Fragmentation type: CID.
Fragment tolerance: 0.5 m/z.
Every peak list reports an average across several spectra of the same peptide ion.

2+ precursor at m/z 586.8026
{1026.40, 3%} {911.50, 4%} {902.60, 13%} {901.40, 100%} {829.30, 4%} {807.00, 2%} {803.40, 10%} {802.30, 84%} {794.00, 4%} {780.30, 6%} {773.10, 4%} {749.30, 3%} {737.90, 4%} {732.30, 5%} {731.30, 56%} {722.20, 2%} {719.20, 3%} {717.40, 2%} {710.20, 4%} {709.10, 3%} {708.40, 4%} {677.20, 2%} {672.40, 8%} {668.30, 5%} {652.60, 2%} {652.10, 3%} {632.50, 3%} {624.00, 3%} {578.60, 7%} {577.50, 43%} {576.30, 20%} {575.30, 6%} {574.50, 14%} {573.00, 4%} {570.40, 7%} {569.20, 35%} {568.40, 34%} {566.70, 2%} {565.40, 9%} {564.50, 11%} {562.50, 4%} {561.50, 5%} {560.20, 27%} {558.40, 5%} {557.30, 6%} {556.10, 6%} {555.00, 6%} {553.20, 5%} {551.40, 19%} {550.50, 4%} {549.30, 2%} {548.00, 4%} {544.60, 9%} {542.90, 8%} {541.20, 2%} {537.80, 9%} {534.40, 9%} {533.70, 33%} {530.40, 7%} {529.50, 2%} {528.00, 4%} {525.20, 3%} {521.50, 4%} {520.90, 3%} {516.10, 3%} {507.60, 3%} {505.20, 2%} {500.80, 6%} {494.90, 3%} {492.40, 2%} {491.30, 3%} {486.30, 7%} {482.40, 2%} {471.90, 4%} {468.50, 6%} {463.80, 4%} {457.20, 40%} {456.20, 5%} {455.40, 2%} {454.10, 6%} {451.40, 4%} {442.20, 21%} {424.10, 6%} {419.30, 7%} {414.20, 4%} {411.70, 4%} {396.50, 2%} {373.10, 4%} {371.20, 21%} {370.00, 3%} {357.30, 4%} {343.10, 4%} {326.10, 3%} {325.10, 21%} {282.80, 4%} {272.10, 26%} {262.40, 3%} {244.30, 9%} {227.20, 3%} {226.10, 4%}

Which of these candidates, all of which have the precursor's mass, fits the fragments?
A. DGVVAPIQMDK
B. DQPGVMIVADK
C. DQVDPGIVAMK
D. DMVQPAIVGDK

Best fit: A
The b and y ion matches total 15 for A, 5 for B, 6 for C and 6 for D.

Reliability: 99%
Fragment annotation: 901.40 -> y8+ | 802.30 -> y7+ | 731.30 -> y6+ | 577.50 -> p-H2O++ | 272.10 -> b3+ | 371.20 -> b4+ | 442.20 -> b5+ | 902.60 -> y8+ iso1 | 803.40 -> y7+ iso1 | 780.30 -> b8+ | 732.30 -> y6+ iso1 | 911.50 -> b9+ | 1026.40 -> b10+